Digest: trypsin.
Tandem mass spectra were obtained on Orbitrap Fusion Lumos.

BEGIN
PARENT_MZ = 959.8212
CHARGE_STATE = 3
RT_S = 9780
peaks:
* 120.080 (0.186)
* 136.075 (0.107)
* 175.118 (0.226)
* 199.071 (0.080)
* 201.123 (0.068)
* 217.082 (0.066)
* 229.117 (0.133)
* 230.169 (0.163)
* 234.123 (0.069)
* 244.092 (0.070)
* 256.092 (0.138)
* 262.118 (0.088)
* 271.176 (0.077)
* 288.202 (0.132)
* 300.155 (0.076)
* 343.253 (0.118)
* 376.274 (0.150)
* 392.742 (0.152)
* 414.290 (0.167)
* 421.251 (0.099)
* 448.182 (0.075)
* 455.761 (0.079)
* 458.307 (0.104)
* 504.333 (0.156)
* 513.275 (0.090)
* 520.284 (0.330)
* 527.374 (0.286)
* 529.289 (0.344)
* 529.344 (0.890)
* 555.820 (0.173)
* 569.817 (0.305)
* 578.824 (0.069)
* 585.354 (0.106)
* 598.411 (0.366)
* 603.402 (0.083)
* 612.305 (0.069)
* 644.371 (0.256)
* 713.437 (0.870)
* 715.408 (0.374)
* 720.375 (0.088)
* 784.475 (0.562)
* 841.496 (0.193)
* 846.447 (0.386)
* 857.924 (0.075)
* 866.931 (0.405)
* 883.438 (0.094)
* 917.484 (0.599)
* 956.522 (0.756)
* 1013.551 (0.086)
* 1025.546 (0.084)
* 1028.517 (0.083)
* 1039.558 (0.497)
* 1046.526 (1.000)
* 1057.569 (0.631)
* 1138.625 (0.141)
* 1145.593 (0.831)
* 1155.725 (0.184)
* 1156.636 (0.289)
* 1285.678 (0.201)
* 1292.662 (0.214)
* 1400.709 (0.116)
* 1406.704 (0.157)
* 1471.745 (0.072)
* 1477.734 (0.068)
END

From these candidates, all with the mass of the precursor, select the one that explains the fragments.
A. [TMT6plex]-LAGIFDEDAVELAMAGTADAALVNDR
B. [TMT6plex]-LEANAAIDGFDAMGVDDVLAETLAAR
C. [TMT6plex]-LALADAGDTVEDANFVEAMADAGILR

[TMT6plex]-LALADAGDTVEDANFVEAMADAGILR (C). Number of matched b and y ions: 3 for A, 2 for B and 26 for C.

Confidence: 0.99
Matched peaks: 1046.53 y_10 | 529.34 y_5 | 713.44 b_5 | 1145.59 y_11 | 956.52 b_8 | 1057.57 b_9 | 917.48 y_9 | 784.48 b_6 | 1039.56 b_9-H2O | 846.45 y_8 | 715.41 y_7 | 598.41 b_4 | 1156.64 b_10 | 527.37 b_3 | 644.37 y_6 | 175.12 y_1 | 1292.66 y_12 | 1285.68 b_11 | 841.50 b_7 | 120.08 immonium F | 414.29 b_2 | 230.17 cleaved tag | 1406.70 y_13 | 1138.63 b_10-H2O | 229.12 VE internal | 288.20 y_2 | 343.25 b_1 | 1400.71 b_12 | 458.31 y_4 | 262.12 NF internal | 1028.52 y_10-H2O | 199.07 DT-H2O internal | 271.18 y_2-NH3 | 300.16 LAD internal | 448.18 DANF internal | 1471.75 b_13 | 244.09 DAG internal | 234.12 NF-CO internal | 201.12 TV internal | 1477.73 y_14 | 217.08 DT internal
Probable co-eluting peptide: [TMT6plex]-LQNPDLDSEALLALPLTQLVQK[TMT6plex], 3+, precursor 959.89. Ions: 376.27 y_1 | 504.33 y_2 | 585.35 b_3 | 603.40 y_3 | 1025.55 b_7 | 1155.73 y_8